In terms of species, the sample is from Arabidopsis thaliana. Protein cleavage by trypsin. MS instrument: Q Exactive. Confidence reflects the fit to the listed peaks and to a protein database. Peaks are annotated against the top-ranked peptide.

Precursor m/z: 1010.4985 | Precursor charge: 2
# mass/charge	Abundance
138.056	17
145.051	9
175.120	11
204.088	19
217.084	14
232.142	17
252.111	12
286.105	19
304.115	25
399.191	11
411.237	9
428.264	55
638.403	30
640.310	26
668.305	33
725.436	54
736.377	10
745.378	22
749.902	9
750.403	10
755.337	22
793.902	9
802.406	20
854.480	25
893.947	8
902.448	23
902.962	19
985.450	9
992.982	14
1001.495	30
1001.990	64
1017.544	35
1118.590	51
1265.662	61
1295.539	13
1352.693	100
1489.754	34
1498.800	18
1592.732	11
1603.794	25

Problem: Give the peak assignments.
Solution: {"y(1)": 175.120, "b(2)": 217.084, "y(2)": 232.142, "int(NH)": 252.111, "b(3)-H2O": 286.105, "b(3)": 304.115, "b(4)-H2O": 399.191, "y(4)-NH3": 411.237, "y(4)": 428.264, "y(6)": 638.403, "a(6)": 640.310, "b(6)": 668.305, "y(7)": 725.436, "y(13)-H2O^2+": 736.377, "y(13)^2+": 745.378, "b(7)": 755.337, "y(14)^2+": 802.406, "y(8)": 854.480, "y(16)-NH3^2+": 893.947, "b(9)-H2O": 985.450, "precursor-H2O^2+": 1001.495, "precursor-NH3^2+": 1001.990, "y(9)": 1017.544, "y(10)": 1118.590, "y(11)": 1265.662, "y(12)": 1352.693, "y(13)": 1489.754, "b(14)": 1592.732, "y(14)": 1603.794}

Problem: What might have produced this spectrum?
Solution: SESINHSFTYESPLPVGR
Match confidence: confident
Runners-up: none

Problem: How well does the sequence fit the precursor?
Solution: The m/z calculates to 1010.4922, so the error is +6.3 ppm.

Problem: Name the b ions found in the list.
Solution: b2, b3, b6, b7 and b14.

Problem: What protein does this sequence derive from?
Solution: Proteasome subunit alpha type-1-A (PAF1, P34066), residues 90 to 107; number of other genes with the same peptide: 3.

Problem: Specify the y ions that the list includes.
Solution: y1, y2, y4, y6, y7, y8, y9, y10, y11, y12, y13 and y14.